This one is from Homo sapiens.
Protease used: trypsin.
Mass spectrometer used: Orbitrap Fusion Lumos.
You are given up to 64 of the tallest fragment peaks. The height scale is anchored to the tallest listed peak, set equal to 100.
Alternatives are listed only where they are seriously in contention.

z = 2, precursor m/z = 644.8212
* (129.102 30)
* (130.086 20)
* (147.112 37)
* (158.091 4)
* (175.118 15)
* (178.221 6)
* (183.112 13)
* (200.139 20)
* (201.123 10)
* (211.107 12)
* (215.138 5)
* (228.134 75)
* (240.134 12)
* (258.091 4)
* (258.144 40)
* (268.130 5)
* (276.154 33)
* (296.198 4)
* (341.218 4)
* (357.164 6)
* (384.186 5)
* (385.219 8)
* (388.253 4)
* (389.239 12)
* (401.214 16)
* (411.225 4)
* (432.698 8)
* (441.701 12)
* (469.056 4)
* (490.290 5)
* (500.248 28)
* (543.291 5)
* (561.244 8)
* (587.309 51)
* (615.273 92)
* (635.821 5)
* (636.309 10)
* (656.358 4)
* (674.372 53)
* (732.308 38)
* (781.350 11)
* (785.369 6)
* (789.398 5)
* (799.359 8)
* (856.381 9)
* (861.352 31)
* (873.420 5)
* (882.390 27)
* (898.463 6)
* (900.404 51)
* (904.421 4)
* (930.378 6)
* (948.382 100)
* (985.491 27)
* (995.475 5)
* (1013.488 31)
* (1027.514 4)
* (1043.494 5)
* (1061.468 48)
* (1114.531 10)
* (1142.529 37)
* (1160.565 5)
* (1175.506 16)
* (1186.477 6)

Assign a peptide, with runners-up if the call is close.
DLRDDPSTIEK (secure)

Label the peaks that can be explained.
y1-H2O	129.10
y1-NH3	130.09
y1	147.11
a2	201.12
b2-H2O	211.11
int TI	215.14
y2-H2O	258.14
y2	276.15
b3	385.22
y3	389.24
b8-H2O^2	441.70
y4	490.29
b4	500.25
y10^2	587.31
b5	615.27
prec-H2O^2	635.82
prec-NH3^2	636.31
y6-H2O	656.36
y6	674.37
b7-H2O	781.35
y7	789.40
b7	799.36
b8-H2O	882.39
b8	900.40
y8	904.42
a9	985.49
b9-H2O	995.48
b9	1013.49
y9-NH3	1043.49
a10	1114.53
b10	1142.53

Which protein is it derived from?
Cell division control protein 42 homolog (CDC42, P60953), residues 118 to 128.

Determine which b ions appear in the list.
b3, b4, b5, b7, b8, b9 and b10.